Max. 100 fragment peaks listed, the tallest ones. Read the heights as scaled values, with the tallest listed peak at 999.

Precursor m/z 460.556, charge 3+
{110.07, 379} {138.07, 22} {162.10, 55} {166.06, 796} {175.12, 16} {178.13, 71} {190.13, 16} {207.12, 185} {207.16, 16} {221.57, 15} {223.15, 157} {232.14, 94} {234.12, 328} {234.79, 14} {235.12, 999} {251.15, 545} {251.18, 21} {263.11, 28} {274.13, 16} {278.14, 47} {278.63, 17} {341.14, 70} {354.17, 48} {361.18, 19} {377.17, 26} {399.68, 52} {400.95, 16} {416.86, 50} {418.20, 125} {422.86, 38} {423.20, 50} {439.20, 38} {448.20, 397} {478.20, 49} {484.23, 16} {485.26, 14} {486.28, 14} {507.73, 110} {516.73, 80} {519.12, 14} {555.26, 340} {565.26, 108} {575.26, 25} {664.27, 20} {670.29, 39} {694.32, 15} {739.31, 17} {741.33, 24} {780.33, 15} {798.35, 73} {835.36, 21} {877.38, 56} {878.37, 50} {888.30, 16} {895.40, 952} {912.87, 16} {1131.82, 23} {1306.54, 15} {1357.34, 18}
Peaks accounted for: 175.12 (y1 +R), 232.14 (y2 +G), 361.18 (y3 +E), 418.20 (y4 +G), 555.26 (y5 +H), 278.14 (y5(2+)), 670.29 (y6 +D), 741.33 (y7 +A), 798.35 (y8 +G), 399.68 (y8(2+)), 895.40 (y9 +P), 448.20 (y9(2+)), 516.73 (y10(2+) +H), 565.26 (y11(2+) +P), 377.17 (y11(3+)), 422.86 (y12(3+) +H), 251.15 (b2 +IH), 485.26 (b4 +PH), 780.33 (y8-18), 877.38 (y9-18), 878.37 (y9-17), 439.20 (y9-18(2+)), 507.73 (y10-18(2+)), 223.15 (a2), 207.12 (internal HP-28), 235.12 (internal HP), 341.14 (internal PGAD), 478.20 (internal PGADH), 110.07 (imm(H)), 423.20 (y12(3+)+i)
What it could be:
1) IHPHPGADHGEGR: 99%
Calculated monoisotopic mass: 1378.6490 Da | Backbone bonds with an ion: 12 of 12 | Neutral mass: 1378.646 Da | Order taken from the database: none

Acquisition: Experimental condition: run type: standard. These are HCD spectra. No biological sample was used; the peptides were synthesised.